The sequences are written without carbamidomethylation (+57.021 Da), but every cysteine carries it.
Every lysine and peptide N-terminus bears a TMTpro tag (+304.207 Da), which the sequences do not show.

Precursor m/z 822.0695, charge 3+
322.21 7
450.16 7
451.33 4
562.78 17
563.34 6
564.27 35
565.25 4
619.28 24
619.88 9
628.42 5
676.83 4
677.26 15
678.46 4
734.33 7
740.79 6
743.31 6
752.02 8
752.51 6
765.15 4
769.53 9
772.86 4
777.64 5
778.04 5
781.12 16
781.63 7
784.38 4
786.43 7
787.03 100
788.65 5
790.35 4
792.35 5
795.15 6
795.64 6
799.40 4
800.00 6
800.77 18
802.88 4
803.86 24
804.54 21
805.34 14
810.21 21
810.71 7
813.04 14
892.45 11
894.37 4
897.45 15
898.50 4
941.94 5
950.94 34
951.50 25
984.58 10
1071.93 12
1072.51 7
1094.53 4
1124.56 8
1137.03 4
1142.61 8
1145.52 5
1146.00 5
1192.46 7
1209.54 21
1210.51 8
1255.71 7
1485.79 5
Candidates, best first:
1. TINTYSGTIDDSSQLNQM[Oxidation]R (very high, 99%)
Molecular formula: C95[13C]7H167N27[15N]2O39S | Monoisotopic mass: 2463.1872 Da | Intensity explained: 56% | Cleavages seen: 12 of 18 | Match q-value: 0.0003 | Precursor neutral mass: 2463.187 Da | Order not shown by the fragments: T1-Y5, G7-T8, S13-Q14
Peak annotations:
322.21 7 y2
450.16 7 y3
451.33 4 n/a
562.78 17 n/a
563.34 6 n/a
564.27 35 y4
565.25 4 y4 M+1
619.28 24 b9-H2O^2
619.88 9 n/a
628.42 5 b9^2
676.83 4 b10-H2O^2
677.26 15 y5
678.46 4 y5 M+1
734.33 7 n/a
740.79 6 y13^2
743.31 6 b11^2
752.02 8 n/a
752.51 6 n/a
765.15 4 n/a
769.53 9 n/a
772.86 4 n/a
777.64 5 n/a
778.04 5 b12-H2O^2
781.12 16 n/a
781.63 7 n/a
784.38 4 y14^2
786.43 7 n/a
787.03 100 b12^2
788.65 5 n/a
790.35 4 n/a
792.35 5 n/a
795.15 6 n/a
795.64 6 n/a
799.40 4 n/a
800.00 6 n/a
800.77 18 n/a
802.88 4 n/a
803.86 24 n/a
804.54 21 n/a
805.34 14 n/a
810.21 21 n/a
810.71 7 n/a
813.04 14 n/a
892.45 11 y7
894.37 4 b14^2
897.45 15 b5
898.50 4 b5 M+1
941.94 5 b15-H2O^2
950.94 34 b15^2
951.50 25 n/a
984.58 10 b6
1071.93 12 b17^2
1072.51 7 n/a
1094.53 4 y9
1124.56 8 b8-H2O
1137.03 4 n/a
1142.61 8 b8
1145.52 5 b18^2
1146.00 5 n/a
1192.46 7 y10-NH3
1209.54 21 y10
1210.51 8 y10 M+1
1255.71 7 b9
1485.79 5 b11

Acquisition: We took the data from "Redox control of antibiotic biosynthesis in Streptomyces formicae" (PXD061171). Sample origin: Streptomyces formicae. Sample details: material: whole-cell biomass; medium: SFM agar; time: 5 days growth. Cleaved with trypsin. Spectra from Orbitrap Eclipse, fragmentation method CID. Fragment masses are of low resolution, good to about 0.5 m/z.